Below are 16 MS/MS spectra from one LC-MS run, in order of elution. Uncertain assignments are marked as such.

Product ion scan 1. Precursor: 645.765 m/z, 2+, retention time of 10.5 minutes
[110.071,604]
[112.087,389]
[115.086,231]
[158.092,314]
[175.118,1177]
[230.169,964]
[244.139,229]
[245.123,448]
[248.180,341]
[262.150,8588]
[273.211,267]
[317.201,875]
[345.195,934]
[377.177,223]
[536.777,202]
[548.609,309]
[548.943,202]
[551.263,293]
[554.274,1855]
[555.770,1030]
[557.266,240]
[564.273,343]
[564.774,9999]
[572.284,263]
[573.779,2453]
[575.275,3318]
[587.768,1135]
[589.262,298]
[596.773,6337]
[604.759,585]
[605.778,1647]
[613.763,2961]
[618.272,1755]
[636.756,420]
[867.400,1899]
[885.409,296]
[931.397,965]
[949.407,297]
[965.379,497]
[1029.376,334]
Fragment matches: y1 +R (175.118), y2 +S (262.150), y3 +D (377.177), y5 +PT (575.275), b1 +[TMT6plex]-D (345.195), b7 (1029.376), y1-NH3 (158.092), y2-H2O (244.139), y2-NH3 (245.123), y5-H2O (557.266), b4-H3PO4 (618.272), b7-H3PO4 (931.397), b7-CH4SO (965.379), a1 (317.201), prec-H3PO4++ (596.773), prec-CH4SO++ (613.763), prec-H2O++ (636.756), imm(R-NH3) (112.087), cleaved tag (230.169)
Sequences that fit:
#1 [TMT6plex]-DM[Oxidation]GS[Phospho]PTDSR 99%
Modifications: a TMT 6/10/11-plex tag on the N-terminus, oxidation on M2 and phosphorylation on S4 | Chemical formula: C44[13C]4H81N13[15N]O23PS | Theoretical neutral mass: 1289.5162 Da | Matched intensity: 56% | Source protein: SLIT-ROBO Rho GTPase-activating protein 1 (srgap1a, A0A8M6Z228) | Residues: 836-844 | Order not fixed by the main ion series: M2-S4, P5-T6

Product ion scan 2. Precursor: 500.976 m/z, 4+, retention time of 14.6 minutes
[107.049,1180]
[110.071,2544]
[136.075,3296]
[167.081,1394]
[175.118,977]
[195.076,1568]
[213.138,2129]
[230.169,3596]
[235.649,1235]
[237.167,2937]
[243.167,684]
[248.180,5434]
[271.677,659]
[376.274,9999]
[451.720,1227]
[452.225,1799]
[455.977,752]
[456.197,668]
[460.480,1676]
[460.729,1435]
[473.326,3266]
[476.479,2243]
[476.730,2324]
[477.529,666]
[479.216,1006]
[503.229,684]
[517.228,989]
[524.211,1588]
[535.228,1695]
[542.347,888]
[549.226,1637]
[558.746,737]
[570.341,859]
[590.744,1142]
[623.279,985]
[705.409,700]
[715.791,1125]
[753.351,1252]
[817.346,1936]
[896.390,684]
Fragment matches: y1 +K[TMT6plex] (376.274), y2 +P (473.326), y2++ (237.167), b7++ (549.226), y3-H3PO4 (542.347), y3-H3PO4++ (271.677), y4-H3PO4 (705.409), b6-CH4SO (896.390), b8-H2O++ (590.744), b10-H3PO4++ (715.791), prec-H3PO4++++ (476.479), imm(H) (110.071), imm(Y) (136.075), cleaved tag (230.169), prec-H3PO4++++ isotope (476.730)
Sequences that fit:
#1 [TMT6plex]-DDM[Oxidation]SHEHTYS[Phospho]PK[TMT6plex] 90%
Modifications: a TMT 6/10/11-plex tag on the N-terminus, oxidation on M3, phosphorylation on S10 and a TMT 6/10/11-plex tag on K12 | Chemical formula: C76[13C]8H128N19[15N]2O31PS | Theoretical neutral mass: 1999.8753 Da | Matched intensity: 52% | Source protein: Terminal uridylyltransferase 7 (tut7, A0AC58JMP8) | Residues: 32-43 | Order not fixed by the main ion series: D1-H7, T8-S10

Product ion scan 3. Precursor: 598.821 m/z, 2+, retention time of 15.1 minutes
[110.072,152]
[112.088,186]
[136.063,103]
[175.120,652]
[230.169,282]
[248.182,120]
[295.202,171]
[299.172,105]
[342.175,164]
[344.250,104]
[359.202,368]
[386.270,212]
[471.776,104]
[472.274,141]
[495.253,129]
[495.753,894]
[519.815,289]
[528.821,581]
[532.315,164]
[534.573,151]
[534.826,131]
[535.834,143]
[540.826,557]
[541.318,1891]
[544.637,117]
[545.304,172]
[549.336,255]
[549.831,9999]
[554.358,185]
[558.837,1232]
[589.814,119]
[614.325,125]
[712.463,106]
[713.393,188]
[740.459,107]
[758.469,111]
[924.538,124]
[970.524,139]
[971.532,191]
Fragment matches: y1 +R (175.120), y3 +PS (359.202), y5 +SV (545.304), b1 +[TMT6plex]-R (386.270), y3-NH3 (342.175), y6-H3PO4 (614.325), y7-H3PO4 (713.393), b3-H3PO4 (554.358), b5-H3PO4 (740.459), b7-H3PO4 (924.538), prec-H3PO4++ (549.831), prec-H2O++ (589.814), imm(R-NH3) (112.088), cleaved tag (230.169)
Sequences that fit:
#1 [TMT6plex]-RVS[Phospho]SVPSR 95%
Modifications: a TMT 6/10/11-plex tag on the N-terminus and phosphorylation on S3 | Chemical formula: C44[13C]4H87N15[15N]O17P | Theoretical neutral mass: 1195.6277 Da | Matched intensity: 61% | Source protein: Plakophilin-4 isoform X1 (pkp4, A0AB32TXB9) | Residues: 210-217 | Order not fixed by the main ion series: V2-S3, S4-V5, P6-S7

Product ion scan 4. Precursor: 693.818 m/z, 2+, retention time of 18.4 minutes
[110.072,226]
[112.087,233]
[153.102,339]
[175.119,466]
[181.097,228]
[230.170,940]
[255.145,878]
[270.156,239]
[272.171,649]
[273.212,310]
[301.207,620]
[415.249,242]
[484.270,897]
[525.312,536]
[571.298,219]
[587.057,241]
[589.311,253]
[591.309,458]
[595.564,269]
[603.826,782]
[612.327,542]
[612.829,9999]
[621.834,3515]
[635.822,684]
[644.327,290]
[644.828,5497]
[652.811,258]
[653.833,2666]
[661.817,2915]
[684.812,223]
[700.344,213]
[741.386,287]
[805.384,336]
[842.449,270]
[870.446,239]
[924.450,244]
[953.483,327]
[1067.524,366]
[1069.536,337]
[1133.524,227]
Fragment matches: y1 +R (175.119), y2 +P (272.171), y5 +GLM[Oxidation] (589.311), y7 +SE (805.384), b1 +[TMT6plex]-A (301.207), b2 +N (415.249), y2-NH3 (255.145), y5-CH4SO (525.312), y7-CH4SO (741.386), b3-H3PO4 (484.270), b4-H3PO4 (571.298), b5-H3PO4 (700.344), b7-H3PO4 (870.446), a1 (273.212), prec-H3PO4++ (644.828), prec-CH4SO++ (661.817), prec-H2O++ (684.812), imm(R-NH3) (112.087), cleaved tag (230.170)
Sequences that fit:
#1 [TMT6plex]-ANS[Phospho]SEGLM[Oxidation]PR 98%
Modifications: a TMT 6/10/11-plex tag on the N-terminus, phosphorylation on S3 and oxidation on M8 | Chemical formula: C50[13C]4H93N15[15N]O22PS | Theoretical neutral mass: 1385.6213 Da | Matched intensity: 41% | Source protein: adenylate cyclase (adcy6b, A0A8M1RMQ6) | Residues: 582-591 | Order not fixed by the main ion series: S4-E5, G6-M8

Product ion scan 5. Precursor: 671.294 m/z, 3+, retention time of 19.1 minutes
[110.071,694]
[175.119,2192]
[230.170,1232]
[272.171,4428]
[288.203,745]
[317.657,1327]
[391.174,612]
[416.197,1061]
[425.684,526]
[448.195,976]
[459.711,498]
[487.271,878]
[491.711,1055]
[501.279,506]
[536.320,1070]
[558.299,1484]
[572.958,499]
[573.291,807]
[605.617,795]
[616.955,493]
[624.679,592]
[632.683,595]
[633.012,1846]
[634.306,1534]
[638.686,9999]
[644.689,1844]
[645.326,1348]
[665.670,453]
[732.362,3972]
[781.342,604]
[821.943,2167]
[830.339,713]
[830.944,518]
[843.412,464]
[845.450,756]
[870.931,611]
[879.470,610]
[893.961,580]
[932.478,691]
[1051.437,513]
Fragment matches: y1 +R (175.119), y2 +L (288.203), y8 (830.339), b2 +[TMT6plex]-EQ (487.271), b3 +M[Oxidation] (634.306), b4 +M[Oxidation] (781.342), y5-H3PO4 (501.279), y6-H3PO4 (558.299), y7-H3PO4 (645.326), y8-H3PO4 (732.362), y9-H3PO4 (845.450), y10-H3PO4 (932.478), b7-H2O (1051.437), cleaved tag (230.170)
Sequences that fit:
#1 [TMT6plex]-EQM[Oxidation]M[Oxidation]NSSISSGSGS[Phospho]LR 60%
#2 [TMT6plex]-EQM[Oxidation]M[Oxidation]NSSISSGS[Phospho]GSLR 40%
Localization is not certain.

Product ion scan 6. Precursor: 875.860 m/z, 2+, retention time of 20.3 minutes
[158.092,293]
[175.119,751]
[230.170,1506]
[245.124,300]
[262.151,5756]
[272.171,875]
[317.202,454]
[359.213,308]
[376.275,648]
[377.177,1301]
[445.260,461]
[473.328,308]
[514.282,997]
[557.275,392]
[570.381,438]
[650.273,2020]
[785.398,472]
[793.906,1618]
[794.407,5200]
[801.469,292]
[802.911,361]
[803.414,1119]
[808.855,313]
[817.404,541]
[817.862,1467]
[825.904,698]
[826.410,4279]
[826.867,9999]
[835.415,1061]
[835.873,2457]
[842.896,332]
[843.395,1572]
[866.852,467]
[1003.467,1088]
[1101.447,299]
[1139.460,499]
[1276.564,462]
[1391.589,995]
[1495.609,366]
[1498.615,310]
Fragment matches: y1 +R (175.119), y2 +S (262.151), y3 +D (377.177), y6 +SAD (650.273), y10 (1139.460), b1 +[TMT6plex]-S (317.202), b2 +Q (445.260), b7 (1101.447), y1-NH3 (158.092), y2-NH3 (245.124), b3-H3PO4 (514.282), b7-H3PO4 (1003.467), b10-H3PO4 (1276.564), b11-H3PO4 (1391.589), prec-H3PO4++ (826.867), prec-H2O++ (866.852), cleaved tag (230.170)
Sequences that fit:
#1 [TMT6plex]-SQS[Phospho]STWDSADDSR 98%
Modifications: a TMT 6/10/11-plex tag on the N-terminus and phosphorylation on S3 | Chemical formula: C64[13C]4H105N19[15N]O32P | Theoretical neutral mass: 1749.7046 Da | Matched intensity: 52% | Source protein: Echinoderm microtubule-associated protein-like 4 isoform X1 (eml4, A0AC58H3P8) | Residues: 199-211 | Order not fixed by the main ion series: S4-D7, S8-D10

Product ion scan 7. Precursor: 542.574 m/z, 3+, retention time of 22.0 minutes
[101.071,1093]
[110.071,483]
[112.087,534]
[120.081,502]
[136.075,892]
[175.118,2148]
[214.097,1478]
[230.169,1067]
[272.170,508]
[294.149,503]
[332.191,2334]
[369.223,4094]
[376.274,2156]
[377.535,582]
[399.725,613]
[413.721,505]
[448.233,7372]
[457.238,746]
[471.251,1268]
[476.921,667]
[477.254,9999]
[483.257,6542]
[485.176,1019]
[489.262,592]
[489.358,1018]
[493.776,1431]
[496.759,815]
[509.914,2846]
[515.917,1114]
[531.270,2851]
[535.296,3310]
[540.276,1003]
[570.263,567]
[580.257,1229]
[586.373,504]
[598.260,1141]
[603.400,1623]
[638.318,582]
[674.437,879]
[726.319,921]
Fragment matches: y1 +R (175.118), y2 +P (272.170), y3 +P (369.223), b4++ (332.191), b5++ +Y (413.721), y5-H3PO4 (535.296), b3-H2O (489.262), b6-H3PO4++ (448.233), b7-H3PO4++ (496.759), b8-H3PO4++ (580.257), prec-H3PO4+++ (509.914), imm(R-NH3) (112.087), imm(Y) (136.075), cleaved tag (230.169)
Sequences that fit:
#1 [TMT6plex]-GYGRYS[Phospho]PS[Phospho]PPR 99%
Modifications: a TMT 6/10/11-plex tag on the N-terminus, phosphorylation on S6 and phosphorylation on S8 | Chemical formula: C63[13C]4H103N18[15N]O24P2 | Theoretical neutral mass: 1624.7003 Da | Matched intensity: 41% | Source protein: Zinc finger protein 318 isoform X1 (znf318, A0AC58H3P5) | Residues: 62-72 | Order not fixed by the main ion series: G1-R4, S6-S8

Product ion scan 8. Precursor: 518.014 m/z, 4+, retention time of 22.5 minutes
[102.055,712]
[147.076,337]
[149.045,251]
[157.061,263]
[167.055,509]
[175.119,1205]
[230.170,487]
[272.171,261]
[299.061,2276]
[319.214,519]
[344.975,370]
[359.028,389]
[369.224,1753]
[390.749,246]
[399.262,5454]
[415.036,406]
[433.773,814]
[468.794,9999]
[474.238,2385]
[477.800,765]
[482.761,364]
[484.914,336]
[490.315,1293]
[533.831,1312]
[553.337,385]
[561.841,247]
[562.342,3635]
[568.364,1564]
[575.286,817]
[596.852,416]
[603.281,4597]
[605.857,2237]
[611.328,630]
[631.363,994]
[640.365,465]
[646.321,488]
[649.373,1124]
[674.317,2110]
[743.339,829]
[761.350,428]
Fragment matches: y1 +R (175.119), y5++ (399.262), y6++ +S[Phospho] (482.761), y9++ +GSL (611.328), b2 +[TMT6plex]-ED (474.238), b3 +E (603.281), b4 +A (674.317), b5 +S (761.350), y5-NH3++ (390.749), y6-H3PO4++ (433.773), y7-H3PO4++ (490.315), y8-H3PO4++ (533.831), y9-H3PO4++ (562.342), y10-H3PO4++ (605.857), y11-H3PO4++ (649.373), b5-H2O (743.339), a3 (575.286), a4 (646.321), imm(E) (102.055), cleaved tag (230.170)
Sequences that fit:
#1 [TMT6plex]-EDEASSGSLS[Phospho]PPAK[TMT6plex]R 99%
Modifications: a TMT 6/10/11-plex tag on the N-terminus, phosphorylation on S10 and a TMT 6/10/11-plex tag on K14 | Chemical formula: C78[13C]8H144N21[15N]2O33P | Theoretical neutral mass: 2068.0244 Da | Matched intensity: 58% | Source protein: Propionate--CoA ligase (acss2, F1QAA7) | Residues: 239-253 | Order not fixed by the main ion series: E1-D2, G7-L9, P11-K14

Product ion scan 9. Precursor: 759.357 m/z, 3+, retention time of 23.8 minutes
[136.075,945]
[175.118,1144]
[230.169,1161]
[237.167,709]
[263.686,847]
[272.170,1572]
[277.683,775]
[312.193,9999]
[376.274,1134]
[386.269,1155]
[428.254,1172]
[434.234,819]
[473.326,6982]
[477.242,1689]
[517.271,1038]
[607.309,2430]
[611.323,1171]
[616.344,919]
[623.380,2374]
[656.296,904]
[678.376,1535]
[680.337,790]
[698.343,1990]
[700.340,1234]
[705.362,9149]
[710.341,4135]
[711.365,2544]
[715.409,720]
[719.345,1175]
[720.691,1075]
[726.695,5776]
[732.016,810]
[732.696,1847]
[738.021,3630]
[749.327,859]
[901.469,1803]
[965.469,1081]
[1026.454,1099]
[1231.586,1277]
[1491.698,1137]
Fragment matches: y1 +R (175.118), y4 +ATS (434.234), y6 +VM[Oxidation] (680.337), y9 +GEV (965.469), b1 +[TMT6plex]-R (386.269), b3++ +PA (277.683), b10++ (656.296), b12++ +GE (749.327), y5-CH4SO (517.271), y7-CH4SO (715.409), y9-CH4SO (901.469), y13-CH4SO (1231.586), y15-CH4SO (1491.698), b4-H3PO4 (623.380), b4-H3PO4++ (312.193), b10-H3PO4++ (607.309), b12-H3PO4++ (700.340), prec-H3PO4+++ (726.695), prec-CH4SO+++ (738.021), imm(Y) (136.075), cleaved tag (230.169)
Sequences that fit:
#1 [TMT6plex]-RPAS[Phospho]PYGGTDGEVVM[Oxidation]ATSR 90%
Modifications: a TMT 6/10/11-plex tag on the N-terminus, phosphorylation on S4 and oxidation on M15 | Chemical formula: C89[13C]4H152N26[15N]O35PS | Theoretical neutral mass: 2275.0507 Da | Matched intensity: 50% | Source protein: Transcription factor SOX-5 isoform X1 (sox5, A0A8M9Q0N4) | Residues: 18-36 | Order not fixed by the main ion series: P2-A3, S4-D10, G11-E12, V14-M15, A16-S18

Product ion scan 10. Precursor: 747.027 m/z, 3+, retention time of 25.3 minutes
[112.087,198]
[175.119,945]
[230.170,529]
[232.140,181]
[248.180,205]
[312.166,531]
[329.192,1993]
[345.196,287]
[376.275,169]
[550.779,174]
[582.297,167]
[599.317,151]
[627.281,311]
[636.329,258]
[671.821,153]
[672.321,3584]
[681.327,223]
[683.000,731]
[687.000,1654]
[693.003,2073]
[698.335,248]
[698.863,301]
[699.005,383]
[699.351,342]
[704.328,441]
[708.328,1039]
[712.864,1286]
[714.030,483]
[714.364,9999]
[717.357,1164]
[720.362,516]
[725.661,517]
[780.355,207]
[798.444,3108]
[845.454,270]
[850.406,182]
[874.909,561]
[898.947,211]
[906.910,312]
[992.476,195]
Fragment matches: y1 +R (175.119), y2 +G (232.140), y3 +P (329.192), y8 (798.444), y11++ +RQD (599.317), b1 +[TMT6plex]-D (345.196), b5 (717.357), y3-NH3 (312.166), y14-H3PO4++ (712.864), y18-H3PO4++ (898.947), b5-H2O (699.351), b9-H3PO4++ (550.779), b11-H3PO4++ (672.321), b15-H3PO4++ (850.406), prec-H3PO4+++ (714.364), imm(R-NH3) (112.087), cleaved tag (230.170)
Sequences that fit:
#1 [TMT6plex]-DSGLDS[Phospho]ASRQDPSATLPGR 60%
#2 [TMT6plex]-DSGLDSAS[Phospho]RQDPSATLPGR 40%
Localization is not certain.
Source protein: Spectrin beta chain (sptbn2, A0AB32TRJ9) | Residues: 2209-2227

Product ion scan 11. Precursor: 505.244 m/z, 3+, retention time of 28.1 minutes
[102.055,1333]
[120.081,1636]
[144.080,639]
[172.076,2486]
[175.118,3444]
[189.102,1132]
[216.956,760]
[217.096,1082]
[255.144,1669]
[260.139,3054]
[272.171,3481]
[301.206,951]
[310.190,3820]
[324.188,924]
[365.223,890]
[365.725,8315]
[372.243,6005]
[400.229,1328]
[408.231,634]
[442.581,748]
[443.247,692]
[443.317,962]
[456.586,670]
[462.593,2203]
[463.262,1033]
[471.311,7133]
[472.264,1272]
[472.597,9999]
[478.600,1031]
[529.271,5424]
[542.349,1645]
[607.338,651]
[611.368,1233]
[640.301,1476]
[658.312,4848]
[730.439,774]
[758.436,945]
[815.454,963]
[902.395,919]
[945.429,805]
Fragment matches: y1 +R (175.118), y2 +P (272.171), y3 +Q (400.229), y4 +E (529.271), y5 +E (658.312), b1 +[TMT6plex]-A (301.206), b2 +A (372.243), b3 +V (471.311), b4 +A (542.349), y2-NH3 (255.144), y5-H2O (640.301), b5-H3PO4 (611.368), b6-H3PO4 (758.436), a3 (443.317), imm(E) (102.055), imm(F) (120.081)
Sequences that fit:
#1 [TMT6plex]-AAVAS[Phospho]FEEQPR 99%
Modifications: a TMT 6/10/11-plex tag on the N-terminus and phosphorylation on S5 | Chemical formula: C60[13C]4H102N16[15N]O23P | Theoretical neutral mass: 1512.7177 Da | Matched intensity: 49% | Source protein: Drebrin-like b (dbnlb, F1QIB3) | Residues: 346-356 | Order not fixed by the main ion series: S5-F6

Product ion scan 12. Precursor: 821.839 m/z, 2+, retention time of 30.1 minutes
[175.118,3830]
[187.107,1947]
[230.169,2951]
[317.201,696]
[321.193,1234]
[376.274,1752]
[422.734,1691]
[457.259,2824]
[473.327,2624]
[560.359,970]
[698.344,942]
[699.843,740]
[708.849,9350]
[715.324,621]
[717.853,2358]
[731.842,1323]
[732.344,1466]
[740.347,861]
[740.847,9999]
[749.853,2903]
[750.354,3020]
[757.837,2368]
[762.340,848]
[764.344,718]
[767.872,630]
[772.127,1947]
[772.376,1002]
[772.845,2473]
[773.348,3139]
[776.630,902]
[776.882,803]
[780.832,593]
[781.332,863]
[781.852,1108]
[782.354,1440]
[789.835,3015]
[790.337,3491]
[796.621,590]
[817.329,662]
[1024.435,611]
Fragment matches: y1 +R (175.118), b1 +[TMT6plex]-S (317.201), b5 (817.329), y6-CH4SO (762.340), y8-CH4SO (1024.435), b3-H3PO4 (457.259), prec-H3PO4++ (772.845), prec-CH4SO++ (789.835), cleaved tag (230.169), prec-H3PO4++ isotope (773.348), prec-CH4SO++ isotope (790.337)
Sequences that fit:
#1 [TMT6plex]-SGT[Phospho]FDM[Oxidation]LEM[Oxidation]DR 85%
Modifications: a TMT 6/10/11-plex tag on the N-terminus, phosphorylation on T3, oxidation on M6 and oxidation on M9 | Chemical formula: C61[13C]4H105N15[15N]O27PS2 | Theoretical neutral mass: 1641.6619 Da | Matched intensity: 30% | Source protein: 4'-phosphopantetheine phosphatase (pank4, A0A8M2B2I2) | Residues: 404-414 | Order not fixed by the main ion series: G2-D5, M6-D10

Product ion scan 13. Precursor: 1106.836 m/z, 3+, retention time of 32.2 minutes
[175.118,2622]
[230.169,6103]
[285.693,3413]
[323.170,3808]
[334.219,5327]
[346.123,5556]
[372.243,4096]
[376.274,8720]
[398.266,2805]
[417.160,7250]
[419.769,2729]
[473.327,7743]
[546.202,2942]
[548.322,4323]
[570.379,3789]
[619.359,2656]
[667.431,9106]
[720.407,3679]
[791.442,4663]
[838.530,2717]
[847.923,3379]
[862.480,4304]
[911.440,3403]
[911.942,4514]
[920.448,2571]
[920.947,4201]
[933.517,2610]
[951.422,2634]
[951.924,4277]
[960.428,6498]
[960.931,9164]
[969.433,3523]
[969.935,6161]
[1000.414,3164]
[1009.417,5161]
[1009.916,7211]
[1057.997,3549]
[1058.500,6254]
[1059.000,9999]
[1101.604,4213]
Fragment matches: y1 +K[TMT6plex] (376.274), y3 +GD (548.322), y4 +A (619.359), y5 +T (720.407), y6 +A (791.442), y7 +A (862.480), y8 +A (933.517), y10 +PA (1101.604), b3 +[Acetyl]-SSE (346.123), b4 +A (417.160), b5 +E (546.202), b9 (1000.414), int. QPP (323.170), cleaved tag (230.169)
Sequences that fit:
#1 [Acetyl]-SSEAETQQPPQPAADAESPSS[Phospho]PAAAATAGDK[TMT6plex] 40%
#2 [Acetyl]-SSEAETQQPPQPAADAES[Phospho]PSSPAAAATAGDK[TMT6plex] 40%
#3 [Acetyl]-SSEAETQQPPQPAADAESPS[Phospho]SPAAAATAGDK[TMT6plex] 5%
Localization is not certain.
Source protein: Y-box-binding protein 1 (ybx1, B5DE31) | Residues: 2-32

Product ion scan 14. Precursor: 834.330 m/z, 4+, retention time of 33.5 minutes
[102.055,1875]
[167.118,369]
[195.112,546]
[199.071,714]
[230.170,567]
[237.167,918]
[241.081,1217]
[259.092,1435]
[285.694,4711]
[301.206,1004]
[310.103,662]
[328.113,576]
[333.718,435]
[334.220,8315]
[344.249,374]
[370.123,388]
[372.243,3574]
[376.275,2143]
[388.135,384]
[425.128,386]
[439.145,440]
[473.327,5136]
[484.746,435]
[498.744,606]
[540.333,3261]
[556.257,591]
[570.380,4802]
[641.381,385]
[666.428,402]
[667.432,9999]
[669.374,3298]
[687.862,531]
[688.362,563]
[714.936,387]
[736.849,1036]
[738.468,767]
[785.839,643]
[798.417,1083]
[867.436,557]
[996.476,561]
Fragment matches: y1 +K[TMT6plex] (376.275), y2 +P (473.327), y2++ (237.167), y3 +P (570.380), y3++ (285.694), y4 +P (667.432), y4++ (334.220), y5 +A (738.468), b1 +[TMT6plex]-A (301.206), b2 +A (372.243), b4 +PA (540.333), b5 +E (669.374), b6 +E (798.417), b7-H3PO4 (867.436), b8-H3PO4 (996.476), a2 (344.249), a5 (641.381), int. PP-CO (167.118), int. PP (195.112), int. EE-H2O (241.081), int. EE (259.092), int. EEE-H2O (370.123), int. EEE (388.135), imm(E) (102.055), cleaved tag (230.170)
Sequences that fit:
#1 [TMT6plex]-AAPAEES[Phospho]EDDDDDDES[Phospho]EEEEAPPPK[TMT6plex] 99%
Modifications: a TMT 6/10/11-plex tag on the N-terminus, phosphorylation on S7, phosphorylation on S16 and a TMT 6/10/11-plex tag on K25 | Chemical formula: C124[13C]8H200N28[15N]2O66P2 | Theoretical neutral mass: 3333.2900 Da | Matched intensity: 87% | Source protein: Nucleolin (ncl, B8JLQ3) | Residues: 156-180 | Order not fixed by the main ion series: P3-A4, S7-E20

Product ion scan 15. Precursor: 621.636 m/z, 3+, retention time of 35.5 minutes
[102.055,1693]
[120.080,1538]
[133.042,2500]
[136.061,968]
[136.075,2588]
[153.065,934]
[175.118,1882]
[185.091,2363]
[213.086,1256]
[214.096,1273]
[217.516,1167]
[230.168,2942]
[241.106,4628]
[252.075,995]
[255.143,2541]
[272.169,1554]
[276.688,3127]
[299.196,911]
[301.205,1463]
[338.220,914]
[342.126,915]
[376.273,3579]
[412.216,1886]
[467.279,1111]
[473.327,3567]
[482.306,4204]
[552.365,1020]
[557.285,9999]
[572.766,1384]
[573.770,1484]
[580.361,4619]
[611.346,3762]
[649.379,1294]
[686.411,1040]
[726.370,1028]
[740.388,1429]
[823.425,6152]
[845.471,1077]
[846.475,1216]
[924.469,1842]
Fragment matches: y1 +R (175.118), y2 +P (272.169), y4 +PI (482.306), y5 +E (611.346), y6 +D (726.370), y7 +P (823.425), y7++ (412.216), y8 +T (924.469), b1 +[TMT6plex]-A (301.205), y2-NH3 (255.143), b3-H3PO4 (467.279), b4-H3PO4 (580.361), b5-H3PO4 (740.388), int. PDE (342.126), imm(E) (102.055), imm(C(cam)) (133.042), cleaved tag (230.168)
Sequences that fit:
#1 [TMT6plex]-APS[Phospho]IC[Carbamidomethyl]TTPDEPIPR 99%
Modifications: a TMT 6/10/11-plex tag on the N-terminus, phosphorylation on S3 and carbamidomethylation on C5 | Chemical formula: C74[13C]4H129N19[15N]O28PS | Theoretical neutral mass: 1861.8848 Da | Matched intensity: 46% | Source protein: Protein phosphatase Slingshot homolog 1 (si:ch211-203d1.3, A0A8M9PUK7) | Residues: 9-22 | Order not fixed by the main ion series: P2-T6, P11-I12

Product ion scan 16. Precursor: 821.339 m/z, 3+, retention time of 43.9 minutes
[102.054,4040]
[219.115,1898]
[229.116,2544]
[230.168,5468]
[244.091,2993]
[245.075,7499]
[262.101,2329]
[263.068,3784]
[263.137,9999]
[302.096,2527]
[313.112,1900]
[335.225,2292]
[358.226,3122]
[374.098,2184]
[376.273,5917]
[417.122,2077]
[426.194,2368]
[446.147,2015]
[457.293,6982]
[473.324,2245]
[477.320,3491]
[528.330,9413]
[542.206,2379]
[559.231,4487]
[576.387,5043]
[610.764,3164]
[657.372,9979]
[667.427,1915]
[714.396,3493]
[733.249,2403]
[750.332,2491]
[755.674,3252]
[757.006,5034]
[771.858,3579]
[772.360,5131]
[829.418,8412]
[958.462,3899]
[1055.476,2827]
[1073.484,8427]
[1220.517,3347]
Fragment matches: y2 +QD (262.101), b1 +[TMT6plex]-Q (358.226), b2 +V (457.293), b3 +A (528.330), b4 +E (657.372), b5 +G (714.396), b6 +D (829.418), b7 +E (958.462), b8 +D (1073.484), b9 +M[Oxidation] (1220.517), y2-H2O (244.091), y2-NH3 (245.075), y4-H3PO4 (446.147), y5-H3PO4 (559.231), b8-H2O (1055.476), int. VE (229.116), int. DM[Oxidation] (263.068), int. EGD (302.096), int. GDED (417.122), imm(E) (102.054), cleaved tag (230.168)
Sequences that fit:
#1 [TMT6plex]-QVAEGDEDM[Oxidation]VEDLELS[Phospho]DQD 99%
Modifications: a TMT 6/10/11-plex tag on the N-terminus, oxidation on M9 and phosphorylation on S16 | Chemical formula: C93[13C]4H154N22[15N]O47PS | Theoretical neutral mass: 2460.9930 Da | Matched intensity: 60% | Source protein: NOC2-like nucleolar-associated transcriptional repressor (noc2l, F1QFC4) | Residues: 734-752 | Order not fixed by the main ion series: V10-D17, Q18-D19

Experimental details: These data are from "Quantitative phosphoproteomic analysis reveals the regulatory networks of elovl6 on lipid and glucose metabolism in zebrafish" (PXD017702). Sample species: Danio rerio. The study asks how loss of the fatty acid elongase elovl6 rewires lipid and glucose metabolism in zebrafish liver. Livers of wild-type and elovl6 knockout fish (three fish pooled per sample, three samples per genotype) were analysed by transcriptomics, TMT proteomics and TMT phosphoproteomics. These runs are high-pH fractions of one TMT-labelled, phosphopeptide-enriched pool holding both genotypes. Liver lysis in 8 M urea, trypsin digestion, TMT labelling and pooling, high-pH reverse-phase fractionation into 6 fractions, IMAC phosphopeptide enrichment; nanoLC (EASY-nLC 1000) Q Exactive Plus DDA, HCD. Sample details: material: liver; extract: IMAC phosphopeptide enrichment; tmt mix: wild type and elovl6 knockout livers. The digest was prepared with trypsin. Acquisition details: instrument Q Exactive Plus, fragmentation HCD.